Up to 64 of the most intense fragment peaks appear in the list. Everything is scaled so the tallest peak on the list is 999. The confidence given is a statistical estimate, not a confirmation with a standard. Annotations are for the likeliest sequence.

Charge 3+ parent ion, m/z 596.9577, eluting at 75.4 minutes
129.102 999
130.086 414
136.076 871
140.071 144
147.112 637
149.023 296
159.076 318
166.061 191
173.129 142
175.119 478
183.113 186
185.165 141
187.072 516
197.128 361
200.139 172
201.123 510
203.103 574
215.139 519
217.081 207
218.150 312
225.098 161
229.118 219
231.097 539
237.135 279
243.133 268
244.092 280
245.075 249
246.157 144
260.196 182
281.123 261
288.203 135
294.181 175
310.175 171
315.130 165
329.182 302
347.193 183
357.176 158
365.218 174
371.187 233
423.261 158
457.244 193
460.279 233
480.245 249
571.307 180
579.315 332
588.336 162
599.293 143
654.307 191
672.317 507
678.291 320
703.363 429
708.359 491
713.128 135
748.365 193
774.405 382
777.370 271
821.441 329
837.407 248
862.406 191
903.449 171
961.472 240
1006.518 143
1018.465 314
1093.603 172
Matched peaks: 129.102 (y1-H2O+) | 130.086 (y1-NH3+) | 147.112 (y1+) | 200.139 (y2-H2O+) | 201.123 (a2+) | 218.150 (y2+) | 229.118 (b2+) | 315.130 (int(ADQ)) | 329.182 (y3-H2O+) | 347.193 (y3+) | 357.176 (int(DQL)) | 460.279 (y4+) | 571.307 (y5-NH3+) | 588.336 (y5+) | 654.307 (b6-H2O+) | 672.317 (b6+) | 703.363 (y6+) | 774.405 (y7+) | 903.449 (y8+) | 1018.465 (y9+)
Hits: {"LDKEN(+0.98)AVDEADQLEAK": "more likely than not", "LDKENAVDEADQLEAK selected as M+1": "less likely"}
A deamidated peptide is hard to tell from a heavier isotope of the unmodified one.

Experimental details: The sample analysed here came from Schistosoma mansoni. Experimental condition: material: male posterior third (back end); time: adult, 45 days after mouse infection; sex: male. Cleavage enzyme: trypsin.